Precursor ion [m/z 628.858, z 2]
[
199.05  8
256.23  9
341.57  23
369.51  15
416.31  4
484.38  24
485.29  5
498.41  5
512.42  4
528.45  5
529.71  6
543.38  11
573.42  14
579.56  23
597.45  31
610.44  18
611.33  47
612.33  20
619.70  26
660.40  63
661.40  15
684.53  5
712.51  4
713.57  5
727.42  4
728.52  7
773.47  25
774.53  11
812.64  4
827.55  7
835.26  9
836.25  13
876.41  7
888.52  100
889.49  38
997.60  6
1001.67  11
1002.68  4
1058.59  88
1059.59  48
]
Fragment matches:
y5	573.42
y6	660.40
y7	773.47
y8	888.52
y9	1001.67
y10	1058.59
y10++	529.71
b2	199.05
b3	256.23
b4	369.51
b5	484.38
b6	597.45
b7	684.53
b10	997.60
y11++ or b6-H2O	579.56
precursor-H2O++	619.70
b5 M+1	485.29
y6 M+1	661.40
y7 M+1	774.53
y8 M+1	889.49
y9 M+1	1002.68
y10 M+1	1059.59
Candidate sequences:
1. VVGIDISPESIK: 99%
Modified residues: none; Intensity explained: 74%; Bonds covered: 7 of 11; Source protein: Sll1693 protein (sll1693, P73705); Protein positions: 85-96; Protein's organism: Synechocystis sp.; Neutral mass: 1255.701 Da

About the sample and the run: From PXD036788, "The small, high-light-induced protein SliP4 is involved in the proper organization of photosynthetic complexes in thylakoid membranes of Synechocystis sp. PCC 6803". The sample was sourced from Synechocystis sp. PCC 6803. Proteins were subjected to digestion with trypsin. The mass spectrometer was LTQ Orbitrap Velos. MS2 resolution: low (0.5 m/z tolerance).